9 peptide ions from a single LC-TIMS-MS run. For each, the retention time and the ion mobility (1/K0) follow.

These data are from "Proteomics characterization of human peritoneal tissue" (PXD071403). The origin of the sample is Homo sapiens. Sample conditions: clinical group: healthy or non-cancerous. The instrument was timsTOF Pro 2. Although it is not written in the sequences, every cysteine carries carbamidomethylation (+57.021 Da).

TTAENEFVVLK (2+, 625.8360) RT 41.2 min; 1/K0 = 0.934
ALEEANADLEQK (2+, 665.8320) RT 18.3 min; 1/K0 = 0.961
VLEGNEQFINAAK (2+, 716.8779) RT 33.1 min; 1/K0 = 0.995
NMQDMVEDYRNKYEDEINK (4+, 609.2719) RT 55.3 min; 1/K0 = 0.868
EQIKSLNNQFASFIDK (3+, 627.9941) RT 55.4 min; 1/K0 = 0.816
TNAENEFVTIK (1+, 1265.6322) RT 32.6 min; 1/K0 = 1.529
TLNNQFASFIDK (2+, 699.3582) RT 57.1 min; 1/K0 = 1.007
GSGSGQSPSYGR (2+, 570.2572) RT 4.9 min; 1/K0 = 0.852
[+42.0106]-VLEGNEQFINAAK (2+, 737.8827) RT 72.0 min; 1/K0 = 0.998